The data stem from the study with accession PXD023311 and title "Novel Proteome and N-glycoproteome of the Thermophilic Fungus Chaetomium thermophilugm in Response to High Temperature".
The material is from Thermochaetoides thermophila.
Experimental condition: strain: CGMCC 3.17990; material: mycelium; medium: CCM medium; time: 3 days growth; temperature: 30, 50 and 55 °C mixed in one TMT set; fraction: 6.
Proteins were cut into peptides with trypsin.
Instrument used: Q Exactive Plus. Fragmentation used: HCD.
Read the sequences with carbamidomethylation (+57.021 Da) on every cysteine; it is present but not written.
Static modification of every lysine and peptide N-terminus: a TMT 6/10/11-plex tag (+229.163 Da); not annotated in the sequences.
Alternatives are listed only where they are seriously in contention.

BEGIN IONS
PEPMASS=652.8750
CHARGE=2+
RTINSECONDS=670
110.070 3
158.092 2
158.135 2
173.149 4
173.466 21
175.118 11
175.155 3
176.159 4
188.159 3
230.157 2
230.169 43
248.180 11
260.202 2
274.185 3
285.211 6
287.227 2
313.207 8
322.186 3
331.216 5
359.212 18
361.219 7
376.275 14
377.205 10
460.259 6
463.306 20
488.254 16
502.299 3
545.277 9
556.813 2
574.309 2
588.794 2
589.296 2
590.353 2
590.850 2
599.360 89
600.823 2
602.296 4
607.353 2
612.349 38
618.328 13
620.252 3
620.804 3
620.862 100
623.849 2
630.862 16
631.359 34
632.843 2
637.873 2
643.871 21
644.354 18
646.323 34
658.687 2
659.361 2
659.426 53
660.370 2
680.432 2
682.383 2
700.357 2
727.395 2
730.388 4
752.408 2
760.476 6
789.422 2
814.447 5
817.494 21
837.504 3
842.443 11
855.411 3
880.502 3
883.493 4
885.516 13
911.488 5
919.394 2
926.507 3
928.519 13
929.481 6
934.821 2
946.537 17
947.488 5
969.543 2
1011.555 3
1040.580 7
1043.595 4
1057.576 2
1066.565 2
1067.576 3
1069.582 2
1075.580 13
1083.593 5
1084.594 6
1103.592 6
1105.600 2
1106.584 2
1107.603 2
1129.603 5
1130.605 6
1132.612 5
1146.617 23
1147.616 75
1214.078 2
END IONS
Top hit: EEGTPVSK (very strong)
Elemental formula: C51[13C]8H99N11[15N]2O19
Error: -2.7 ppm
Bond coverage: 6 of 7
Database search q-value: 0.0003
Protein: R3H domain-containing protein (CTHT_0052000, G0SDJ4)
Neutral mass: 1303.735 Da
Order taken from the database: P5-V6
Annotated peaks:
659.426 → y4
230.169 → whole tag
646.323 → b4
643.871 → prec-H2O²⁺
817.494 → y6
463.306 → y2
359.212 → b1
946.537 → y7
488.254 → b2
376.275 → y1
928.519 → y7-H2O
618.328 → a4
842.443 → b6
545.277 → b3
760.476 → y5
460.259 → a2
929.481 → b7
331.216 → a1
814.447 → a6